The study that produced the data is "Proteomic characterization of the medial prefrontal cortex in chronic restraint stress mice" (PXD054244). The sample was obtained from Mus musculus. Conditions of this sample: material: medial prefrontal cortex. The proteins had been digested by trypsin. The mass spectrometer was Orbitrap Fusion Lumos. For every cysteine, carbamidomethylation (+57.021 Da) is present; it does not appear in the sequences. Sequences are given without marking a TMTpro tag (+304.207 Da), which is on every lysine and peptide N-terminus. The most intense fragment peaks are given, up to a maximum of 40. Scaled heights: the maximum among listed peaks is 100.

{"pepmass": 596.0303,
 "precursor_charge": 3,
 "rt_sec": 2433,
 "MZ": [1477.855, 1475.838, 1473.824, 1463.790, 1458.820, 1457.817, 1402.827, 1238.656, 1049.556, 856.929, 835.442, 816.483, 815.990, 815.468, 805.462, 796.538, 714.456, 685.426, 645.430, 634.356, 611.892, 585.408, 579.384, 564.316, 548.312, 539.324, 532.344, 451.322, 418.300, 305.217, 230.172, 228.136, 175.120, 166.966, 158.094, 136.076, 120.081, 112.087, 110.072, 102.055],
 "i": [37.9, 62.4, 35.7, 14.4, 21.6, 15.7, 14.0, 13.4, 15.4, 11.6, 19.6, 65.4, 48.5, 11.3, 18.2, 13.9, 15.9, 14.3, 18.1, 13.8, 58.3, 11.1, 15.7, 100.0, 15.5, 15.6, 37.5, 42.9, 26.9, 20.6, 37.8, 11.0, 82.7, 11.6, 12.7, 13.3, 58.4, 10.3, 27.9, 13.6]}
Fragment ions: imm E (102.055), imm R-NH3 (112.087), imm F (120.081), y1-NH3 (158.094), y1 (175.120), whole tag (305.217), y4 (564.316), b6^2 (611.892), b7^2 (685.426), y7 (835.442), y9 (1049.556)
Sequence: KTIGVDFLER (confident, 98%)
Modified residues: only the fixed ones
Formula: C69[13C]14H138N16[15N]4O22
Error: +2.5 ppm
Share of listed intensity explained: 37%
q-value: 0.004
Protein: Ras-related protein Rab-23 (Rab23, P35288)
Residues: 40-49
Organism: Mus musculus
Neutral mass: 1785.069 Da
Order taken from the database: T2-I3, G4-D6, L8-E9